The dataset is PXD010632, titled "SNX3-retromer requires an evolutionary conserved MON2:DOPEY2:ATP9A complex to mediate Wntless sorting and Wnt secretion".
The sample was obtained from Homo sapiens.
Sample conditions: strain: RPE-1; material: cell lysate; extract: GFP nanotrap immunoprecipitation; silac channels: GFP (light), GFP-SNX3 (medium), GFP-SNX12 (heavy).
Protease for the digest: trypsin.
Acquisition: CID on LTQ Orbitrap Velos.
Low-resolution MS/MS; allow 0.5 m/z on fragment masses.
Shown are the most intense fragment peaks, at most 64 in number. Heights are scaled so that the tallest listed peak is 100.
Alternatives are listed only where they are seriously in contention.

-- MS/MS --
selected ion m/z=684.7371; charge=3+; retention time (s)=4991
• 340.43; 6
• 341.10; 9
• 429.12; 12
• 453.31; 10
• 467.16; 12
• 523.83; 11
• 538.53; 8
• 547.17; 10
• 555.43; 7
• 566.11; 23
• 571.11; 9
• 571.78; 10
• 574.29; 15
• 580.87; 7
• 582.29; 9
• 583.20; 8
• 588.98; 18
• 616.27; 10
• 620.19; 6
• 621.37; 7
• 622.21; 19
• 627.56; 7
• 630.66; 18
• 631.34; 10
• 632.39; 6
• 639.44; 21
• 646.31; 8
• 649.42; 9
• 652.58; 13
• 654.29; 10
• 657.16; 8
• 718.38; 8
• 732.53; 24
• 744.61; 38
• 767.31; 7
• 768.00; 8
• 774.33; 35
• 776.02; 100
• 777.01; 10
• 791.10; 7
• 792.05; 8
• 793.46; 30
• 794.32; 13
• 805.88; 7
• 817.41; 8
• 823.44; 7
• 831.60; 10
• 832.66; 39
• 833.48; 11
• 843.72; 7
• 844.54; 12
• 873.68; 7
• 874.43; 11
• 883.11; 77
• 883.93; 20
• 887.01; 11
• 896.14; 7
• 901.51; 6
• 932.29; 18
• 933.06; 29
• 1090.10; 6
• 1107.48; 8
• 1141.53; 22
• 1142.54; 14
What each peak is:
453.31,y4
582.29,y5 +E
817.41,y7 +K(+8.01)V
1141.53,y10 +PVQ
639.44,y11^2 +K(+8.01)
732.53,y12^2 +W
776.02,y13^2 +S
832.66,y14^2 +L
555.43,y14^3
883.11,y15^2 +T
622.21,y16^3 +V
1107.48,b10
571.78,y10^2 or b15^3
1142.54,y10 iso1
Leading candidate: STVTLSWK(+8.01)PVQK(+8.01)VEIGQK(+8.01), high
Modified residues: a heavy SILAC label on K8, a heavy SILAC label on K12 and a heavy SILAC label on K18
Mass error: +2.6 ppm
Source protein: Apoptosis inhibitor 5 (API5, Q9BZZ5)
Organism: Homo sapiens